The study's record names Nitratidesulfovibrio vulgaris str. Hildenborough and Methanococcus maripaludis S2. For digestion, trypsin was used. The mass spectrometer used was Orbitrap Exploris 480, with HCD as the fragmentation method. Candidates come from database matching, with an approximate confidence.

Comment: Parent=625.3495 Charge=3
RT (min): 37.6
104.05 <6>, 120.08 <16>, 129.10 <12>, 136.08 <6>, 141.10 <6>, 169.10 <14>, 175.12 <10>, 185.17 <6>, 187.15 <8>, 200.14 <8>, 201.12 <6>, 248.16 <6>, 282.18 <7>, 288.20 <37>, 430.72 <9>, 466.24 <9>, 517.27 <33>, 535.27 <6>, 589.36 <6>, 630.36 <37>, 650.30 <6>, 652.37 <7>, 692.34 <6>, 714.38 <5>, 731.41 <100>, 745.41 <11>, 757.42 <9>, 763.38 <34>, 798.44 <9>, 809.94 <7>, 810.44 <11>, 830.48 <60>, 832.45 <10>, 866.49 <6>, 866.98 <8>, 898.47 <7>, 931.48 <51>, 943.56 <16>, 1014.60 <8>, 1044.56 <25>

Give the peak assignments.
y(1) +R = 175.12; y(2) +L = 288.20; y(4) +ND = 517.27; y(5) +I = 630.36; y(6) +T = 731.41; y(7) +V = 830.48; y(8) +I = 943.56; y(9) +A = 1014.60; b(6) = 692.34; b(7) +A = 763.38; b(8)++ +P = 430.72; b(9) +A = 931.48; b(9)++ = 466.24; b(10) +I = 1044.56; y(6)-NH3 = 714.38; a(2) = 201.12; int. AP-CO = 141.10; int. AP = 169.10; int. PAI = 282.18; Imm-M = 104.05; Imm-F = 120.08

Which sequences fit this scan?
IDKGMFAPAIVTINDLR
Assignment confidence: 99%

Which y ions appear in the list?
y1, y2, y4, y5, y6, y7, y8 and y9.

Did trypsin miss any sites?
It contains 1, located after K3.